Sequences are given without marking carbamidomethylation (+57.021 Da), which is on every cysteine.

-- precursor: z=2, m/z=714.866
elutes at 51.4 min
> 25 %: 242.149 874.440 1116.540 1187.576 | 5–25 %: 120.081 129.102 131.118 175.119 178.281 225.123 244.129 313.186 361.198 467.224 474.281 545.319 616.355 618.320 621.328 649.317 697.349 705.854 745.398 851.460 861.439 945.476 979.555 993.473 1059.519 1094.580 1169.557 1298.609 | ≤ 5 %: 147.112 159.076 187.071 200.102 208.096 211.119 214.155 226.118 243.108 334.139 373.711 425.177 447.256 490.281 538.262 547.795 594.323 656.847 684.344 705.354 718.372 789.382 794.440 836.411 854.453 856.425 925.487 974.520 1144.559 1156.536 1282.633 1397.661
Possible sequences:
1. LQAGNAEEAALWR (confidence 0.99)
Mods: none | Elemental formula: C62H97N19O20 | Cleavages seen: 11 of 12 | Order not fixed by the main ion series: L1-Q2
Interpreted peaks: 175.12 = y1; 200.10 = internal QA; 214.16 = a2; 225.12 = b2-17; 242.15 = b2; 243.11 = internal AGN; 313.19 = b3; 361.20 = y2; 467.22 = b5-17; 474.28 = y3; 538.26 = b6-17; 545.32 = y4; 616.36 = y5; 649.32 = y12-18(2+); 705.85 = precursor-18(2+); 745.40 = y6; 856.43 = y7-18; 874.44 = y7; 945.48 = y8; 1059.52 = y9; 1116.54 = y10; 1169.56 = y11-18; 1187.58 = y11; 1298.61 = y12-17

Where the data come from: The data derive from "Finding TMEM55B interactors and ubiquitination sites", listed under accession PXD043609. The sample material stems from Homo sapiens. Conditions of this sample: strain: U2OS; material: cells; genotype: overexpression of TMEM55B-GFP; extract: GFP immunoprecipitation, gel bands. The sample was digested using trypsin. The fragmentation method was HCD, and the measurements were made on Orbitrap Fusion Lumos.